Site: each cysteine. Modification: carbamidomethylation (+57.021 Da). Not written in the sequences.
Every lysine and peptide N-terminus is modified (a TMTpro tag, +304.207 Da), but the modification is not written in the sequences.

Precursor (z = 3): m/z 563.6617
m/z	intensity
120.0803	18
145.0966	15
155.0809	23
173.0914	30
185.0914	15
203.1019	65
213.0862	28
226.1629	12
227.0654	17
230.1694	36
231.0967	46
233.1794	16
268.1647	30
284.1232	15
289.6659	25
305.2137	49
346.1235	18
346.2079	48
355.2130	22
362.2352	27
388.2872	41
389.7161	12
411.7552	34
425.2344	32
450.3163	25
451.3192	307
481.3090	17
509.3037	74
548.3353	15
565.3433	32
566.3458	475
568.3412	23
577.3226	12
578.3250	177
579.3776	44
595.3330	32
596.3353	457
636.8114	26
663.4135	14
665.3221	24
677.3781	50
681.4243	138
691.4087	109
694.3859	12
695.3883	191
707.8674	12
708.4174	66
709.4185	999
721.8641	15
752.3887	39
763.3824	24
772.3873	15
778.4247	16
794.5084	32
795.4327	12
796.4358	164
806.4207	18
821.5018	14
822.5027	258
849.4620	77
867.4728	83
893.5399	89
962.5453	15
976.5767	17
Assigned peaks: 451.32 -> y1+ | 226.16 -> y1++ | 566.35 -> y2+ | 695.39 -> y3+ | 796.44 -> y4+ | 867.47 -> y5+ | 362.24 -> b1+ | 509.30 -> b2+ | 596.34 -> b3+ | 709.42 -> b4+ | 822.50 -> b5+ | 893.54 -> b6+ | 548.34 -> y2-H2O+ | 677.38 -> y3-H2O+ | 778.42 -> y4-H2O+ | 389.72 -> y4-H2O++ | 849.46 -> y5-H2O+ | 425.23 -> y5-H2O++ | 962.55 -> y6-H2O+ | 578.33 -> b3-H2O+ | 691.41 -> b4-H2O+ | 976.58 -> b7-H2O+ | 481.31 -> a2+ | 568.34 -> a3+ | 681.42 -> a4+ | 794.51 -> a5+ | 145.10 -> int(AT-CO) | 155.08 -> int(AT-H2O) | 173.09 -> int(AT) | 203.10 -> int(TE-CO) | 213.09 -> int(TE-H2O) | 231.10 -> int(TE) | 346.12 -> int(TED) | 120.08 -> immonium F | 305.21 -> cleaved tag
First choice: GFSLLATEDK 99%
Modifications: only the fixed ones
Elemental formula: C64[13C]14H127N13[15N]4O23
Calculated mass: 1687.9642 Da
Precursor mass error: -0.5 ppm
Backbone bonds with an ion: 9 of 9
Protein's organism: Homo sapiens
Neutral mass: 1687.963 Da
Order taken from the database: none

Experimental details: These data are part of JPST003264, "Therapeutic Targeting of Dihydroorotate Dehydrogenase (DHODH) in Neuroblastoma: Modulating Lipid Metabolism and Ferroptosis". The sample derives from Homo sapiens. The proteins were cleaved with trypsin. Instrument = Orbitrap Fusion Lumos; fragmentation = HCD.